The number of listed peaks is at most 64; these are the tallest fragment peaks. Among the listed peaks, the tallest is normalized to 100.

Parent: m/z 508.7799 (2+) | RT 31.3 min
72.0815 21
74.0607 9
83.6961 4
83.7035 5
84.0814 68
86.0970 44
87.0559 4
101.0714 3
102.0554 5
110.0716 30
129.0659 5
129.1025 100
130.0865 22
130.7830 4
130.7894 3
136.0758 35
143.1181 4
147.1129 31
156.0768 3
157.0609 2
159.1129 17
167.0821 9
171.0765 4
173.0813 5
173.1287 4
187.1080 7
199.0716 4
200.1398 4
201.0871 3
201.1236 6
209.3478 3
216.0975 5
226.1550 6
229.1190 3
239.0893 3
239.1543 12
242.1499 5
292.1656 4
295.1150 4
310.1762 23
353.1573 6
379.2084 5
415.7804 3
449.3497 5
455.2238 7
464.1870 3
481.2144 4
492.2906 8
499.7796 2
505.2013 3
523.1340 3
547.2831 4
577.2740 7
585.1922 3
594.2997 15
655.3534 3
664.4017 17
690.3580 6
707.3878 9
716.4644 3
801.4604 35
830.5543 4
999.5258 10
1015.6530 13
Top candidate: TNHGALIYK
P(correct): 0.99
Next best: none
Chemical formula: C46H73N13O13
Monoisotopic mass: 1015.5451 Da
Share of listed intensity explained: 71%
Cleavages seen: 6 of 8
Protein's organism: Homo sapiens
Peak labels: 129.10 -> y1-H2O, 84.08 -> immonium K-NH3, 86.10 -> immonium L/I, 801.46 -> y7, 136.08 -> immonium Y, 147.11 -> y1, 110.07 -> immonium H, 310.18 -> y2, 130.09 -> y1-NH3, 664.40 -> y6, 594.30 -> b6, 74.06 -> a1, 707.39 -> b7, 577.27 -> b6-NH3, 690.36 -> b7-NH3, 353.16 -> b3, 379.21 -> internal HGAL, 216.10 -> b2, 129.07 -> internal GA, 242.15 -> internal GAL, 481.21 -> b5, 87.06 -> immonium N, 292.17 -> y2-H2O, 199.07 -> b2-NH3, 464.19 -> b5-NH3, 101.07 -> internal GA-CO, 499.78 -> parent-H2O++

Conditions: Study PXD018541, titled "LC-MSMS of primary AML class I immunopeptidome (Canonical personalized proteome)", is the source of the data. The sample was taken from Homo sapiens. Conditions of this sample: material: leukemic blasts; clinical group: acute myeloid leukemia; extract: MHC class I peptides. The workflow contained no protease digestion step. Measured on Q Exactive HF.